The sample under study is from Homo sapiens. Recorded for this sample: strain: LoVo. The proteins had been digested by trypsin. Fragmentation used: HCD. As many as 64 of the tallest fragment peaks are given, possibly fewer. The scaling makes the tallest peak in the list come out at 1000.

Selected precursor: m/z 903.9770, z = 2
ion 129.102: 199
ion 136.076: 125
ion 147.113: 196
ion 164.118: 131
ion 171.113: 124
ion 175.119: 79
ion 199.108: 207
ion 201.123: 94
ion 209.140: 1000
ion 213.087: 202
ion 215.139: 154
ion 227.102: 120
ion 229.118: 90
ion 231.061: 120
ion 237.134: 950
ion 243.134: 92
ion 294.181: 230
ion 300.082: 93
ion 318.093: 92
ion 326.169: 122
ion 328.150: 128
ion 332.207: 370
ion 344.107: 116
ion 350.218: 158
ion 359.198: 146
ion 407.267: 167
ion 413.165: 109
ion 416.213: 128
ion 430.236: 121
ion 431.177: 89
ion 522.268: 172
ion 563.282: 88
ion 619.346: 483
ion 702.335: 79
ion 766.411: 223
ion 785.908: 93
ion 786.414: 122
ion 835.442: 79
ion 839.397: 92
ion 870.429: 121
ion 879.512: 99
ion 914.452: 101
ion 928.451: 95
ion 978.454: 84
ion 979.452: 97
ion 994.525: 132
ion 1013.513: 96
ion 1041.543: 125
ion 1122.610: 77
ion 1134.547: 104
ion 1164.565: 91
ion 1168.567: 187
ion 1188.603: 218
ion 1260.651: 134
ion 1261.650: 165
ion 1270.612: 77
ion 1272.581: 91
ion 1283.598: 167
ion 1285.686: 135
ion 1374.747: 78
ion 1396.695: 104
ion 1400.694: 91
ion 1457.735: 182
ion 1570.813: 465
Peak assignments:
147.113: y1
294.181: y2
407.267: y3
619.346: y5
766.411: y6
994.525: y8
1122.610: y9
1285.686: y10
1457.735: y12
1570.813: y13
785.908: y13++
835.442: y14++
237.134: b2
350.218: b3
522.268: b5
928.451: b8
1041.543: b9
1188.603: b10
1400.694: b12
129.102: y1-H2O
332.207: b3-H2O
209.140: a2
171.113: internal IG
201.123: internal DI-CO
213.087: internal PD
229.118: internal DI
326.169: internal PDL
136.076: imm(Y)
786.414: y13++ iso1
Candidates:
- HVIGDYKDIFPDLFK [99%]
Modified residues: none; Elemental formula: C87H127N19O23; Theoretical neutral mass: 1805.9352 Da; Error: +2.3 ppm; Explained intensity: 63%; Bonds covered: 12 of 14; Measured neutral mass: 1805.939 Da